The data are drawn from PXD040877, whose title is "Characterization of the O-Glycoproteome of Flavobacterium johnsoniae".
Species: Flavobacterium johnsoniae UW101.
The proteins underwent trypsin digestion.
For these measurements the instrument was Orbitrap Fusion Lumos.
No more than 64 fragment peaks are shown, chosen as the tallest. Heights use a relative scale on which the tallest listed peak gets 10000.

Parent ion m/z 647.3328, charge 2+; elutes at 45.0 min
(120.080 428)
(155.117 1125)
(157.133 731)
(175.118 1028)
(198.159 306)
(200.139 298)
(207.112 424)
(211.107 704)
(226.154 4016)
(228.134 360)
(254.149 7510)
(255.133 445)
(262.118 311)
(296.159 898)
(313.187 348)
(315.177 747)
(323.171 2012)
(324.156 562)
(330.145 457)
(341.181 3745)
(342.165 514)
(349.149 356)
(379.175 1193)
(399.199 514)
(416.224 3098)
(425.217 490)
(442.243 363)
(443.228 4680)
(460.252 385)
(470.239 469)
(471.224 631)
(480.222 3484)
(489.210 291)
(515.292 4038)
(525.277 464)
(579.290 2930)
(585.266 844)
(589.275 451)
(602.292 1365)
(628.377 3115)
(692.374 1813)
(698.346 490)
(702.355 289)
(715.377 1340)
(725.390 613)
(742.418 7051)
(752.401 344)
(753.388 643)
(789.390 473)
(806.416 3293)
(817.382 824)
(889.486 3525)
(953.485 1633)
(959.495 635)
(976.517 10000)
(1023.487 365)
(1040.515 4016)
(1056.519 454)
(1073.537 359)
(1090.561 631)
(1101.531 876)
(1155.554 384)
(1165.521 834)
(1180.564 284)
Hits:
* [Delta:H(2)C(2)]-INSFNLVTGM[Oxidation]R | more likely than not
Precursor neutral mass: 1292.651 Da
Fragment ions:
(120.080 428) "imm F"
(155.117 1125) "?"
(157.133 731) "?"
(175.118 1028) "y1"
(198.159 306) "?"
(200.139 298) "internal NL-CO"
(207.112 424) "?"
(211.107 704) "?"
(226.154 4016) "a2"
(228.134 360) "internal NL"
(254.149 7510) "b2"
(255.133 445) "?"
(262.118 311) "internal FN"
(296.159 898) "?"
(313.187 348) "a3"
(315.177 747) "y3-CH4SO"
(323.171 2012) "b3-H2O"
(324.156 562) "b3-NH3"
(330.145 457) "?"
(341.181 3745) "b3"
(342.165 514) "?"
(349.149 356) "internal NSF"
(379.175 1193) "y3"
(399.199 514) "?"
(416.224 3098) "y4-CH4SO"
(425.217 490) "?"
(442.243 363) "?"
(443.228 4680) "?"
(460.252 385) "?"
(470.239 469) "b4-H2O"
(471.224 631) "b4-NH3"
(480.222 3484) "y4"
(489.210 291) "?"
(515.292 4038) "y5-CH4SO"
(525.277 464) "?"
(579.290 2930) "y5"
(585.266 844) "b5-NH3"
(589.275 451) "?"
(602.292 1365) "b5"
(628.377 3115) "y6-CH4SO"
(692.374 1813) "y6"
(698.346 490) "b6-NH3"
(702.355 289) "?"
(715.377 1340) "b6"
(725.390 613) "?"
(742.418 7051) "y7-CH4SO"
(752.401 344) "?"
(753.388 643) "?"
(789.390 473) "y7-NH3"
(806.416 3293) "y7"
(817.382 824) "?"
(889.486 3525) "y8-CH4SO"
(953.485 1633) "y8"
(959.495 635) "?"
(976.517 10000) "y9-CH4SO"
(1023.487 365) "y9-NH3"
(1040.515 4016) "y9"
(1056.519 454) "?"
(1073.537 359) "?"
(1090.561 631) "y10-CH4SO"
(1101.531 876) "b10-H2O"
(1155.554 384) "?"
(1165.521 834) "?"
(1180.564 284) "?"